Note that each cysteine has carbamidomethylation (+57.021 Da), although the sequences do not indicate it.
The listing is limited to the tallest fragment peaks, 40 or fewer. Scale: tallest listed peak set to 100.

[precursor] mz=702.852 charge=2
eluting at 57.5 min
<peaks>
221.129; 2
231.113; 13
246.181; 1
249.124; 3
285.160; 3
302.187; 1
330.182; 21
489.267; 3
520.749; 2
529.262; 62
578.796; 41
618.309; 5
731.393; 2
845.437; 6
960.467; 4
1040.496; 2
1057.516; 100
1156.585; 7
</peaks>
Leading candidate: FTVPDNLENEVK, 99%
PTMs: none
Formula: C62H97N15O22
Matched intensity: 99%
Backbone bonds with an ion: 8 of 11
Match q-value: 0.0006
Taxon: Plasmodium falciparum
Annotation: 221.13 is a2, 231.11 is b2-H2O, 246.18 is y2, 249.12 is b2, 330.18 is b3-H2O, 489.27 is y4, 520.75 is y9-NH3++, 529.26 is y9++, 578.80 is y10++, 618.31 is y5, 731.39 is y6, 845.44 is y7, 960.47 is y8, 1040.50 is y9-NH3, 1057.52 is y9, 1156.59 is y10

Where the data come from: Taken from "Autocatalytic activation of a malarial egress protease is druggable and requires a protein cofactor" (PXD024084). The specimen is from Plasmodium falciparum 3D7. Conditions of this sample: material: schizonts (in human erythrocytes); extract: anti-HA immunoprecipitate, SDS-PAGE gel band; fraction: gel band A. The protease used was trypsin. Mass spectrometer: Orbitrap Fusion Lumos. Fragmentation method: CID.